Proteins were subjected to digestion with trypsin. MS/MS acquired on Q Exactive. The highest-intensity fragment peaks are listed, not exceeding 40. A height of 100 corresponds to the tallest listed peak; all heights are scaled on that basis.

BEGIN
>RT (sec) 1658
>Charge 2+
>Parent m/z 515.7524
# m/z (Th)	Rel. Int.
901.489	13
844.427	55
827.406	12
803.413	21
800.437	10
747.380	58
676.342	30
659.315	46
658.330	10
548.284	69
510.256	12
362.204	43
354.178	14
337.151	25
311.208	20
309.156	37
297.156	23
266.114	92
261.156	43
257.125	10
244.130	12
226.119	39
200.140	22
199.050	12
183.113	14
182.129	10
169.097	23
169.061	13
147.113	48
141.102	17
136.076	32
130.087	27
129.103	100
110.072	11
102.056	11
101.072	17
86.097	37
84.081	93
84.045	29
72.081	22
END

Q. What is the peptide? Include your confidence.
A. EGPAQWTNK
Est. probability: 99%

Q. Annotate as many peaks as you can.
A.
147.113,y1
261.156,y2
362.204,y3
548.284,y4
676.342,y5
747.380,y6
844.427,y7
129.103,y1-H2O
130.087,y1-NH3
244.130,y2-NH3
658.330,y5-H2O
659.315,y5-NH3
827.406,y7-NH3
169.061,b2-H2O
266.114,b3-H2O
337.151,b4-H2O
102.056,a1
141.102,int(PA-CO)
169.097,int(PA)
226.119,int(GPA)
297.156,int(PAQ)
354.178,int(GPAQ)
84.045,immonium E-H2O
84.081,immonium K-NH3
101.072,immonium Q